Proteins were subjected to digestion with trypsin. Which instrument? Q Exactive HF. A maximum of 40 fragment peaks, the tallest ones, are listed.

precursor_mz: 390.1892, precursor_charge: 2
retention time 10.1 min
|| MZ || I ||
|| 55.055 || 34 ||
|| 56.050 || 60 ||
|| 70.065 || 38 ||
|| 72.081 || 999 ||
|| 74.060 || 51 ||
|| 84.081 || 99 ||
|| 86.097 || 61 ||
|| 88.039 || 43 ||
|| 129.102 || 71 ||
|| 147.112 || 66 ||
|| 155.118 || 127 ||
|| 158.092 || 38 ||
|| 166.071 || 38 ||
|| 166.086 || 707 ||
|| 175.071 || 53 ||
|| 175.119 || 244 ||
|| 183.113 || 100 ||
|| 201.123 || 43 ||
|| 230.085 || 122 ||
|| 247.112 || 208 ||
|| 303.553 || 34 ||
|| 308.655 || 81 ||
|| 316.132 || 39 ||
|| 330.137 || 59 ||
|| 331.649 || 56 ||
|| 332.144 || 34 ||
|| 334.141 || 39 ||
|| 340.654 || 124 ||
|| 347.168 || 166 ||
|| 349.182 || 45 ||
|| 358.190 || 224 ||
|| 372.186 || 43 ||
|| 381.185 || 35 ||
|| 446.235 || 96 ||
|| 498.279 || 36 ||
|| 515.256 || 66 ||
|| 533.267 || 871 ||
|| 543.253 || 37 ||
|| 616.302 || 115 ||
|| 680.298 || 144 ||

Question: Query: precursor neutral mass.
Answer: 778.364 Da, obtained as 2 × (m/z − 1.00728).

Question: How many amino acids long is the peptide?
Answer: 7 residues in total.

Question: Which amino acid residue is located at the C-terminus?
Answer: The residue is arginine (R).

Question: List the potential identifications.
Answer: VM[+15.9949]SVGDR, probability 0.99

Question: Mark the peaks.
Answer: 175.119 = y1, 347.168 = y3, 446.235 = y4, 533.267 = y5, 680.298 = y6, 340.654 = y6^2, 247.112 = b2, 334.141 = b3, 158.092 = y1-NH3, 330.137 = y3-NH3, 515.256 = y5-H2O, 616.302 = y6-CH4SO, 308.655 = y6-CH4SO^2, 331.649 = y6-H2O^2, 332.144 = y6-NH3^2, 183.113 = b2-CH4SO, 316.132 = b3-H2O, 358.190 = prec-CH4SO^2, 381.185 = prec-H2O^2, 72.081 = Imm-V, 88.039 = Imm-D

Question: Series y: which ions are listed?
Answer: y1, y3, y4, y5 and y6.

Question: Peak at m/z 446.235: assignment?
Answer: m/z 446.235 represents y4, namely the last 4 residues (VGDR), charge 1+.

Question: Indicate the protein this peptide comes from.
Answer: Ras-related protein Rab-24 (RAB24, F6Q1G9), residues 49 to 55.